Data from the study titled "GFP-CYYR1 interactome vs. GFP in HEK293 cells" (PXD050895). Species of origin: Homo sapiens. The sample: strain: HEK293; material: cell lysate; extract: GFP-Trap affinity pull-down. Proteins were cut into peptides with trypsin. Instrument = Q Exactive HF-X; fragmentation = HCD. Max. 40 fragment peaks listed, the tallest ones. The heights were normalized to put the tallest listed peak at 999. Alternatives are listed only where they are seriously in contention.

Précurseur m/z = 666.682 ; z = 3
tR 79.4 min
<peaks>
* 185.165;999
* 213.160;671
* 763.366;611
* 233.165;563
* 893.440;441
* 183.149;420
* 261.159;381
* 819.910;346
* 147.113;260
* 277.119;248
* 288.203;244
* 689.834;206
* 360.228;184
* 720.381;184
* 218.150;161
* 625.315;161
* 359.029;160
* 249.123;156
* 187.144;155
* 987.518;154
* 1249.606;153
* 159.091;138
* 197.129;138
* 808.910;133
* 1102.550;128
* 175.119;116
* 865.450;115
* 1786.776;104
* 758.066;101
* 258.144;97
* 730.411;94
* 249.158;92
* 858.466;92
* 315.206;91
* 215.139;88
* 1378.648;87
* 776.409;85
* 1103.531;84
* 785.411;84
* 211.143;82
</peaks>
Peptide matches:
1. VLFLFEFDEQGRELQK - 99%
Modifications: none
Formula: C93H140N22O27
Share of listed intensity explained: 68%
Bonds covered: 10 of 15
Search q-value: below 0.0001
Observed mass: 1997.024 Da
Peak annotations:
y1: 147.113
y6: 730.411
y7: 858.466
y8: 987.518
y9: 1102.550
y10: 1249.606
y10^2: 625.315
y11: 1378.648
y11^2: 689.834
y12^2: 763.366
y13^2: 819.910
y14^2: 893.440
b2: 213.160
b3: 360.228
y2-NH3: 258.144
a2: 185.165
internal LF-CO: 233.165
internal FE-CO: 249.123
internal LF: 261.159
internal FE: 277.119